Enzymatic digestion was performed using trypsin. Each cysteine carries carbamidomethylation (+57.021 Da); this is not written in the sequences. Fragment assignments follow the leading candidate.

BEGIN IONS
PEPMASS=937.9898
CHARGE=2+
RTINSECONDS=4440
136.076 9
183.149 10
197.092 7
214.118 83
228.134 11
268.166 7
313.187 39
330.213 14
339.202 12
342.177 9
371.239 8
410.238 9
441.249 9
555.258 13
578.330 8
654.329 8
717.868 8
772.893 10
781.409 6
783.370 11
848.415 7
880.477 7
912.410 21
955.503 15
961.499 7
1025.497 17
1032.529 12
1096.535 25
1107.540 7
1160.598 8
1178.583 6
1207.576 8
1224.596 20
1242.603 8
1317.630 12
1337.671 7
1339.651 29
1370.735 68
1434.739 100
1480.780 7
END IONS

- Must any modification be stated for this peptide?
  Yes, the peptide is modified: oxidation on M14.

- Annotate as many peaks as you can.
    555.258 y4
  654.329 y5 +V
  783.370 y6 +E
  912.410 y7 +E
  1025.497 y8 +I
  1096.535 y9 +A
  1224.596 y10 +Q
  1337.671 y11 +I
  717.868 y12++ +P
  214.118 b2 +VN
  313.187 b3 +V
  441.249 b4 +Q
  848.415 y7-CH4SO
  961.499 y8-CH4SO
  1032.529 y9-CH4SO
  1160.598 y10-CH4SO
  1207.576 y10-NH3
  1370.735 y12-CH4SO
  772.893 y13-H2O++
  197.092 b2-NH3
  228.134 internal-VQ
  339.202 internal-QPI
  342.177 internal-NVQ
  410.238 internal-PIQA

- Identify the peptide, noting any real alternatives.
    VNVQPIQAIEEVNM[+15.9949]FK	0.99

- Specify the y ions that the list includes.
  y4, y5, y6, y7, y8, y9, y10, y11 and y12.

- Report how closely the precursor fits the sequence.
  The m/z should be 937.9877 in theory, so the error is +2.3 ppm.

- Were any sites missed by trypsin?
  Missed sites: 0.